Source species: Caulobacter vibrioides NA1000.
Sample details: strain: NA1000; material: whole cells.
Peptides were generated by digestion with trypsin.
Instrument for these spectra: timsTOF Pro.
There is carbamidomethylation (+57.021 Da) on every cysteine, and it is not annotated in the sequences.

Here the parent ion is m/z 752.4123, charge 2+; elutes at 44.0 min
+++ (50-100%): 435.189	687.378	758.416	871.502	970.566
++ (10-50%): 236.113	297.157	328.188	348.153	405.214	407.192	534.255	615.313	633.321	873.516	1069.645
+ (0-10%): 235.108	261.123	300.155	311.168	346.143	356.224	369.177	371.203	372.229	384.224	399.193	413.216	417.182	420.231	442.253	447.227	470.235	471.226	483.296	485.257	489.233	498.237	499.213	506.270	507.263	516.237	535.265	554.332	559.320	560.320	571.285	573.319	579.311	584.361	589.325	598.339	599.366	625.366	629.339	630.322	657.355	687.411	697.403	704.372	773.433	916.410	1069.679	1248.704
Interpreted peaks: y7+ (559.32), y9+ (687.38), y10+ (758.42), y11+ (871.50), y12+ (970.57), y13+ (1069.65), b2+ (235.11), b4+ (435.19), b5+ (534.26), b6+ (633.32), b6-H2O+ (615.31), a4+ (407.19), int AEV (300.16), int EVV (328.19), int FAE (348.15), int FAEV (447.23)
Best hit: SFAEVVLAGAAAAAGAK 90%
Error: +0.5 ppm; Matched intensity: 59%; Backbone bonds with an ion: 7 of 16; Protein match: histidine kinase (narX, A0A0H3CCY4); Location: 197-213; Protein's organism: Caulobacter vibrioides; Neutral mass: 1502.810 Da; Residues the ladder does not order: S1-F2, A3-E4, G9-A10, A11-K17